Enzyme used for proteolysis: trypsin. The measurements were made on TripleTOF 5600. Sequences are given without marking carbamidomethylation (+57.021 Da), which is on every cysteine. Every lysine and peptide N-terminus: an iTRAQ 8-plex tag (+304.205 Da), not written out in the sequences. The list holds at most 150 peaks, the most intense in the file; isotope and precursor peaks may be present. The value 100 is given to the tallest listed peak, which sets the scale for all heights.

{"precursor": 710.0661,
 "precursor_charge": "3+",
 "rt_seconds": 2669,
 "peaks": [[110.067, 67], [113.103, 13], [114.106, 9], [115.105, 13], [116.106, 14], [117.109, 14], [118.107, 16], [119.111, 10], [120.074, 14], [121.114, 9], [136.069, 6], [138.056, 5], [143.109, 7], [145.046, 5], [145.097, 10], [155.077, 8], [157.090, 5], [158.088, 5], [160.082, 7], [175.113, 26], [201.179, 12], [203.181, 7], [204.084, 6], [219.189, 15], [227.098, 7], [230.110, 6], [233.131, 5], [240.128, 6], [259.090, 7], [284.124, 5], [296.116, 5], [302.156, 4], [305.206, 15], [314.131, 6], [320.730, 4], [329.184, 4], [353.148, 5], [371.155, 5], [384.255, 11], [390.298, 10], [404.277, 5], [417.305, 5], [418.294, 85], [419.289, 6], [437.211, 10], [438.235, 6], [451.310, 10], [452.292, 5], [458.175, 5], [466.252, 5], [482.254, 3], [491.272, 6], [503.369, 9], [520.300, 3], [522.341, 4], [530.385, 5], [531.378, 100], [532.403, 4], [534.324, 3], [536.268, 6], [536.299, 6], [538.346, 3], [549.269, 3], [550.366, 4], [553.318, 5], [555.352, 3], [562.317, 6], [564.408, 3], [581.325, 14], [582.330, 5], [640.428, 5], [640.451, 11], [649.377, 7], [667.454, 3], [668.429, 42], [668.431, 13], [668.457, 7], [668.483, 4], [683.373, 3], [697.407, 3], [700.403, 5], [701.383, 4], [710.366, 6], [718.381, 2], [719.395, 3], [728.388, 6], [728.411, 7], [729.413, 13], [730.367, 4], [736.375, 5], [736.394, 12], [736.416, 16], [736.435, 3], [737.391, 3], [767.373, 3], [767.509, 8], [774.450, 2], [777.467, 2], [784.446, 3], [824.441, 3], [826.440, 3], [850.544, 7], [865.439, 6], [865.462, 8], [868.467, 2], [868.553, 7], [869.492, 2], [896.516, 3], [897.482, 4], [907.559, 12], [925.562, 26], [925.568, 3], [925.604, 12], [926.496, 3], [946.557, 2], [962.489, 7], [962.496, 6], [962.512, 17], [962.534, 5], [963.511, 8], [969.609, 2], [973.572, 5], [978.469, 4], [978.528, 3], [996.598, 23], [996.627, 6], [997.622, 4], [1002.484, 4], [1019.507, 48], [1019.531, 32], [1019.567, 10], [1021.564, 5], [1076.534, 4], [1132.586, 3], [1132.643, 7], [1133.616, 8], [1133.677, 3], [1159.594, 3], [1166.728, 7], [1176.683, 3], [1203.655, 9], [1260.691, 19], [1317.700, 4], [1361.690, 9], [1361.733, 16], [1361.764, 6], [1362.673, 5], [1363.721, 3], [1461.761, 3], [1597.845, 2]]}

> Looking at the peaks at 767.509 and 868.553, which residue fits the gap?
The peaks are 101.044 apart, matching threonine (T) with residue mass 101.048.

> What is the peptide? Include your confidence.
{"LLHVTGALGPESLVFDR": "99%"}

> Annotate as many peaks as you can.
reporter ion at 113.103 | reporter ion at 114.106 | reporter ion at 115.105 | reporter ion at 116.106 | reporter ion at 117.109 | reporter ion at 118.107 | reporter ion at 119.111 | reporter ion at 121.114 | internal-GPE at 284.124 | internal-PES at 314.131 | internal-GPES at 371.155 | b4++ at 384.255 | a1 at 390.298 | b1 at 418.294 | y3 at 437.211 | b2 at 531.378 | b8++ at 555.352 | a3 at 640.451 | y5 at 649.377 | b3 at 668.431 | y6-H2O at 718.381 | y6 at 736.394 | y6 isotope at 737.391 | b4 at 767.509 | b5-H2O at 850.544 | y7 at 865.439 | b5 at 868.553 | b6-H2O at 907.559 | b6 at 925.562 | y8 at 962.496 | b7 at 996.627 | b7 isotope at 997.622 | y9-NH3 at 1002.484 | y9 at 1019.507 | y10 at 1132.586 | b9 at 1166.728 | y11 at 1203.655 | y13 at 1361.690 | y15 at 1597.845

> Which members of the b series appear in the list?
b1, b2, b3, b4, b5, b6, b7, b8 and b9.

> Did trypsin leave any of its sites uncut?
No missed sites.